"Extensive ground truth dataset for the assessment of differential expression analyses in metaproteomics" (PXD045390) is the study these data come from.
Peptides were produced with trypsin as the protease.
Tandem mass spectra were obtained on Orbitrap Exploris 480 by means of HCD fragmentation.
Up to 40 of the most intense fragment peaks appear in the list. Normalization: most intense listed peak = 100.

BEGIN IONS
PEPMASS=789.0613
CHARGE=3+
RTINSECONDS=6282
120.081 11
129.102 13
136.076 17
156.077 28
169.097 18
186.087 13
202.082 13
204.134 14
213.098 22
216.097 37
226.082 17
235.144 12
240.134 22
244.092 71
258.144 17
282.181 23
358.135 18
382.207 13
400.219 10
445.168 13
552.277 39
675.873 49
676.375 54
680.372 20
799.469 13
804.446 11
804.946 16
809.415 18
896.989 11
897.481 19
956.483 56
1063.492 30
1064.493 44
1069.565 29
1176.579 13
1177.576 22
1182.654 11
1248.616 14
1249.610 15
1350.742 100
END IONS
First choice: NENSGAGQSGIPALIFEKPLEGH
P(correct): 99%
Mods: none
Elemental formula: C103H161N29O35
Calculated mass: 2364.1710 Da
Mass error: -3.8 ppm
Share of listed intensity explained: 75%
Backbone bonds with an ion: 14 of 22
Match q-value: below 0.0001
Precursor neutral mass: 2364.162 Da
Assigned peaks: 156.077 -> y1 +H, 213.098 -> y2 +G, 552.277 -> y5 +PLE, 680.372 -> y6 +K, 809.415 -> y7 +E, 956.483 -> y8 +F, 1069.565 -> y9 +I, 1182.654 -> y10 +L, 1350.742 -> y12 +PA, 675.873 -> y12^2+, 804.446 -> y15^2+ +SGI, 896.989 -> y17^2+ +GQ, 244.092 -> b2 +NE, 358.135 -> b3 +N, 445.168 -> b4 +S, 226.082 -> b2-18, 216.097 -> a2, 169.097 -> internal PA, 186.087 -> internal GQ, 202.082 -> internal NS, 240.134 -> internal EK-18, 258.144 -> internal EK, 282.181 -> internal IPA, 120.081 -> immonium F, 676.375 -> y12^2+ M+1, 804.946 -> y15^2+ M+1